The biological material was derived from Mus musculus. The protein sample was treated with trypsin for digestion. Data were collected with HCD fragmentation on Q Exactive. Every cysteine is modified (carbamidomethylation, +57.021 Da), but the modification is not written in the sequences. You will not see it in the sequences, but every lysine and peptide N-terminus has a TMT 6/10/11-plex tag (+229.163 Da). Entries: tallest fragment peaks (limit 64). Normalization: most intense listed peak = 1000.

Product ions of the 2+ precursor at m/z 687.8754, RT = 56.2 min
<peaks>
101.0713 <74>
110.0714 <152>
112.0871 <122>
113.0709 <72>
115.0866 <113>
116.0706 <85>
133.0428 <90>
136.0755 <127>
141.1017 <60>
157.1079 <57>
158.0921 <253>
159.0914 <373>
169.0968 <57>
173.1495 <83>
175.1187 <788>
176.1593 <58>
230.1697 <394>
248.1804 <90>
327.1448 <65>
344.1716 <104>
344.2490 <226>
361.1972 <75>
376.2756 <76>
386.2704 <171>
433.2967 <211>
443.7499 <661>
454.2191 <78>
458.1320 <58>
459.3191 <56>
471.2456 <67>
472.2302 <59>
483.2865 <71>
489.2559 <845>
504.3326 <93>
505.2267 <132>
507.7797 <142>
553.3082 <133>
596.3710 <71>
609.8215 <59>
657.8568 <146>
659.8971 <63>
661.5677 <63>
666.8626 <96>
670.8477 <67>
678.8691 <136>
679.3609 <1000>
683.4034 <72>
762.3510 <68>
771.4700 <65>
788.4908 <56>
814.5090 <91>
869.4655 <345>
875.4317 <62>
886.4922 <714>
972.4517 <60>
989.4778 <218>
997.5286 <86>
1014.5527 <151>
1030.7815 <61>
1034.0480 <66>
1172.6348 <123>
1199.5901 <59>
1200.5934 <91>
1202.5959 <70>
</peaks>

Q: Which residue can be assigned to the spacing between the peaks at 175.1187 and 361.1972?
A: A difference of 186.0785 is observed; it matches tryptophan (W), residue mass 186.0793.

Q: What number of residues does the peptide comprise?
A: Length: 9 residues.

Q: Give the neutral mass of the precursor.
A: Multiplying (m/z − 1.00728) by 2 gives a neutral mass of 1373.736 Da.

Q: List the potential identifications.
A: RNLSADQWR (99%)

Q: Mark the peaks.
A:
175.12: y1 +R
361.20: y2 +W
489.26: y3 +Q
762.35: y6 +SAD
875.43: y7 +L
989.48: y8 +N
386.27: b1 +R
771.47: b5
886.49: b6 +D
443.75: b6++
1014.55: b7 +Q
507.78: b7++
157.11: y1-H2O
158.09: y1-NH3
344.17: y2-NH3
471.25: y3-H2O
472.23: y3-NH3
972.45: y8-NH3
483.29: b2-NH3
596.37: b3-NH3
683.40: b4-NH3
869.47: b6-NH3
997.53: b7-NH3
678.87: prec-H2O++
679.36: prec-NH3++
101.07: imm Q
112.09: imm R-NH3
159.09: imm W
230.17: whole tag